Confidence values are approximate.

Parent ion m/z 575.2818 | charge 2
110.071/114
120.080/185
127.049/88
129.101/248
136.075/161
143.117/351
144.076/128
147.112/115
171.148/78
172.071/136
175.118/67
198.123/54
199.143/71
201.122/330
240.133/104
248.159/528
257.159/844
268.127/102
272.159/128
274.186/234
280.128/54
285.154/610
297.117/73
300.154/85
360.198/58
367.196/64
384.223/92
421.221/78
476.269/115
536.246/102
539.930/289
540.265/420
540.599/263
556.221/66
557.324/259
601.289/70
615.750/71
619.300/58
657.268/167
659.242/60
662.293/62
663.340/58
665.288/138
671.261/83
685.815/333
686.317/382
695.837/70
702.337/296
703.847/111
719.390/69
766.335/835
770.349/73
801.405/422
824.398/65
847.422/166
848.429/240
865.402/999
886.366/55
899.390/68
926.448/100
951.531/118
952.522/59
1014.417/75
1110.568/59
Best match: (+57.02)-NLVTEDVM(+15.99)R (prob. 80%)
Neutral mass: 1148.549 Da
Assigned peaks:
a1: 144.076
b1: 172.071
y1: 175.118
a2: 257.159
b2-NH3: 268.127
b2: 285.154
b3-NH3: 367.196
b3: 384.223
y3: 421.221
y4: 536.246
y5-CH4SO: 601.289
y5: 665.288
y6-CH4SO: 702.337
y6: 766.335
y7-CH4SO: 801.405
y7: 865.402

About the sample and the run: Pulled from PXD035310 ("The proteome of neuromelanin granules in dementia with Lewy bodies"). The sample was prepared from Homo sapiens. The peptides result from digestion with trypsin. MS instrument: Orbitrap Fusion Lumos | fragmentation: HCD.